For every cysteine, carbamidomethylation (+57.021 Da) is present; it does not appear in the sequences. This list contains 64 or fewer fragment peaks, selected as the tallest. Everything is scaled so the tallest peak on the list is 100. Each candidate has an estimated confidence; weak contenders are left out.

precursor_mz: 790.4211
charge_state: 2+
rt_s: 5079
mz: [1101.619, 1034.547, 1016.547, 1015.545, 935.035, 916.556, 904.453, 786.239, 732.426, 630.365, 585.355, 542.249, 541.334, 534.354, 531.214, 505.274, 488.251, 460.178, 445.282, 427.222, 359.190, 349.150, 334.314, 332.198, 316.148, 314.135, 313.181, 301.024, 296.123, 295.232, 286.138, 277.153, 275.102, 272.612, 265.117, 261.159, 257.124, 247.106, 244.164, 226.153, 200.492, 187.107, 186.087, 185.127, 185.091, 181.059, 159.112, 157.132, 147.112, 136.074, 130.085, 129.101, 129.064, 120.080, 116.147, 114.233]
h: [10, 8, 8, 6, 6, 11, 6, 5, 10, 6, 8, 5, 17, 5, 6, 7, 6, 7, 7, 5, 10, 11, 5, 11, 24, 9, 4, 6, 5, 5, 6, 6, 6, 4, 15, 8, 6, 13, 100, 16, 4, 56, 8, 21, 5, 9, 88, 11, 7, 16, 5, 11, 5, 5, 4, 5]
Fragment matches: 147.112 [y(1) +K] | 244.164 [y(2) +P] | 359.190 [y(3) +D] | 585.355 [y(5) +LI] | 732.426 [y(6) +F] | 1101.619 [y(10)] | 187.107 [b(2) +SV] | 316.148 [b(3) +E] | 129.101 [y(1)-H2O] | 130.085 [y(1)-NH3] | 226.153 [y(2)-H2O] | 159.112 [a(2)] | 157.132 [internal-AL-CO] | 185.127 [internal-AL] | 186.087 [internal-GQ] | 257.124 [internal-GQA] | 261.159 [internal-LF] | 349.150 [internal-YGQ] | 445.282 [internal-ALFL] | 120.080 [imm. F] | 136.074 [imm. Y]
Top candidate: SVEYGQALFLIDPK (secure, 99%)
Modified residues: none
Monoisotopic mass: 1578.8294 Da
Precursor mass error: -1.1 ppm
Explained intensity: 64%
Backbone bonds with an ion: 8 of 13
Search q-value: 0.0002
Protein: Biotin carboxyl carrier protein of acetyl-CoA carboxylase (accB, A0A0K2GC14)
Organism: Nitrospira moscoviensis

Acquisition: The sample was taken from Nitrospira moscoviensis. Sample details: run type: fraction series; strain: M-1; genome: NZ_CP011801.1; material: cells; medium: NOB mineral salts medium with nitrite; setting: membrane bioreactor, steady state; extract: soluble protein fraction, high pH reversed-phase fractionated; fraction: high pH fraction 5. The protease here was trypsin. Instrument: Q Exactive.